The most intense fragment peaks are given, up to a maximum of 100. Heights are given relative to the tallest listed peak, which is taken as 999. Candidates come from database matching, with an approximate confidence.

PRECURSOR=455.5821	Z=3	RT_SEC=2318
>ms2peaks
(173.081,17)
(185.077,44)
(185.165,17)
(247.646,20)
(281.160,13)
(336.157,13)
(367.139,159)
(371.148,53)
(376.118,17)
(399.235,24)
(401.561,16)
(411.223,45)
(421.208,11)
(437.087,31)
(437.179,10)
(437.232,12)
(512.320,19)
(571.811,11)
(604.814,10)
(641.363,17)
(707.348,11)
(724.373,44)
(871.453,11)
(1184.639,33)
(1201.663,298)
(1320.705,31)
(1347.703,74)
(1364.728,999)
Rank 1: RELLETERRY - 0.90
Modified residues: none
Elemental formula: C58H97N19O19
Mass error: +2.7 ppm
Matched intensity: 56%
Bonds covered: 5 of 9
Protein match: Rho guanine nucleotide exchange factor 39 (ARHGEF39, Q8N4T4)
Residues: 28-37
Taxon: Homo sapiens
Explained peaks: 1364.728 (precursor) | 724.373 (y5) | 399.235 (b3) | 247.646 (y3++) | 512.320 (b4) | 641.363 (b5) | 871.453 (b7) | 707.348 (y5-NH3) | 604.814 (y9++)

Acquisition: The biological material was derived from Homo sapiens. Experimental condition: material: primary tumor tissue (sigmoid colon); clinical group: colon adenocarcinoma; extract: HLA class I peptides (W6/32 immunoprecipitation). Prep note: protease digestion skipped. Spectra were acquired on Orbitrap Ascend.